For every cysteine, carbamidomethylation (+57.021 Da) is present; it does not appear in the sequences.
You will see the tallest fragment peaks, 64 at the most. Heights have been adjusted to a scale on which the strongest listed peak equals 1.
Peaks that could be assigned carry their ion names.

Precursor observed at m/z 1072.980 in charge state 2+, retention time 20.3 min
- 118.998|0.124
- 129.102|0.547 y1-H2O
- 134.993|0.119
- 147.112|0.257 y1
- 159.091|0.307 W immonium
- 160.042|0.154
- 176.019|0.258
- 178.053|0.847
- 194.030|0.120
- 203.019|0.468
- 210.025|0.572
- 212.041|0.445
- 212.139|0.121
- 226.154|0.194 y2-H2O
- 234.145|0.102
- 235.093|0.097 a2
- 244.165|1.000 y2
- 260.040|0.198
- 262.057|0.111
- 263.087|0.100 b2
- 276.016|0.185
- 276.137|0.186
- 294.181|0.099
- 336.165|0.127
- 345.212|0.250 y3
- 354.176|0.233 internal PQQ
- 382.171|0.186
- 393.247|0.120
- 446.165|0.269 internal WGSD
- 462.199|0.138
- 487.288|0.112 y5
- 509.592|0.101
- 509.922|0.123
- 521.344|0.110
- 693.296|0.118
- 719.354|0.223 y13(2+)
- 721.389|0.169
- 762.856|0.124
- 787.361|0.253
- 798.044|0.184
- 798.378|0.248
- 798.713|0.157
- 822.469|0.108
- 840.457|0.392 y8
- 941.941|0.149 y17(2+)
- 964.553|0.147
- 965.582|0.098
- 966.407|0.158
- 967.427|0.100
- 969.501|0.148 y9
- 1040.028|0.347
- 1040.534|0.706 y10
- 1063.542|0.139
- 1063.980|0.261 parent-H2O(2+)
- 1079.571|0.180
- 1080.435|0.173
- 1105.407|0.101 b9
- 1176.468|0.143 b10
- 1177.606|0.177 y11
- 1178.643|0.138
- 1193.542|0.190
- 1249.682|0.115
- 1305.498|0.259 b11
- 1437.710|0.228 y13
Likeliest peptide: MMWGSDPYHAEPQQAATPK
Certainty: near certain
Matched intensity: 43%; Cleavages seen: 10 of 18; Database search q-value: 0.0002; Source protein: Protein PRRC2C (Prrc2c, Q3TLH4); Protein positions: 781-799; Observed mass: 2143.945 Da; Residues whose order the peaks leave open: W3-D6, P7-Y8, P12-Q14

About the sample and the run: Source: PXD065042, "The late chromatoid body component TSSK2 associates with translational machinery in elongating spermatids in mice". organism=Mus musculus. The sample: strain: C57BL/6; material: testis lysate; treatment: anti-TSSK2 immunoprecipitation; extract: co-immunoprecipitation on Protein G beads. Digestion was done with trypsin. Data were collected with HCD fragmentation on Q Exactive HF.